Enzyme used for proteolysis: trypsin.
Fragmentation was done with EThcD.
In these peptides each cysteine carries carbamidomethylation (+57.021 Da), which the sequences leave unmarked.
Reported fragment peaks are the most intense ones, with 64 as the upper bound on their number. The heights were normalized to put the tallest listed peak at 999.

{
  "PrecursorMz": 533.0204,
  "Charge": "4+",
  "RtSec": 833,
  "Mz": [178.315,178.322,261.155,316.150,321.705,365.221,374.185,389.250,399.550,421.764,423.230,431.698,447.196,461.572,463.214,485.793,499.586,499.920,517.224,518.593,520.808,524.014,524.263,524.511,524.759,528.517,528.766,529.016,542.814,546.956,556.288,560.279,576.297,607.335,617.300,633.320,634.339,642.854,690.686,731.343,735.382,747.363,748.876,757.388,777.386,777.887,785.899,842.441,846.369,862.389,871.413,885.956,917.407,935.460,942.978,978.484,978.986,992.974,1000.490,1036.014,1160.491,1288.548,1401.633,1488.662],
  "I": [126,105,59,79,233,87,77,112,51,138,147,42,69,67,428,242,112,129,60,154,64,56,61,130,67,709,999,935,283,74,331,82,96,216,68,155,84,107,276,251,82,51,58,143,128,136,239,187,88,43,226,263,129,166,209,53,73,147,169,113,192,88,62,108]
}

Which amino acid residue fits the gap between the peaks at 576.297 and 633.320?
Observed 57.023, residue mass 57.021, matched to glycine (G).

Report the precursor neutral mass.
Mass (neutral) 2128.052 Da, computed as (m/z − 1.00728) × 4.

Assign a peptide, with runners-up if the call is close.
KDKRPSIQNEADNGLSNDK, 99%

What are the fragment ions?
261.155 (c2), 321.705 (c5++), 365.221 (c6++), 374.185 (y7++), 389.250 (c3), 399.550 (b10+++), 421.764 (c7++), 423.230 (b11+++), 431.698 (y8++), 447.196 (z4), 461.572 (b12+++), 463.214 (y4), 485.793 (c8++), 499.586 (b13+++), 499.920 (b13+++ isotope), 518.593 (b14+++), 528.517 (prec-H2O++++), 528.766 (prec-NH3++++), 529.016 (prec-NH3++++ isotope), 542.814 (c9++), 556.288 (b15+++), 560.279 (z5), 576.297 (y5), 607.335 (c10++), 617.300 (z6), 633.320 (y6), 634.339 (b11++), 642.854 (c11++), 731.343 (z7), 747.363 (y7), 748.876 (b13++), 757.388 (c13++), 777.386 (b14++), 777.887 (b14++ isotope), 785.899 (c14++), 842.441 (c15++), 846.369 (z8), 862.389 (y8), 871.413 (z16++), 885.956 (c16++), 917.407 (z9), 935.460 (z17++), 942.978 (c17++), 992.974 (z18++), 1000.490 (c18++), 1160.491 (z11), 1288.548 (z12), 1401.633 (z13), 1488.662 (z14)

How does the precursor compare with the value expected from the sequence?
The error is +0.8 ppm relative to the theoretical m/z of 533.0200.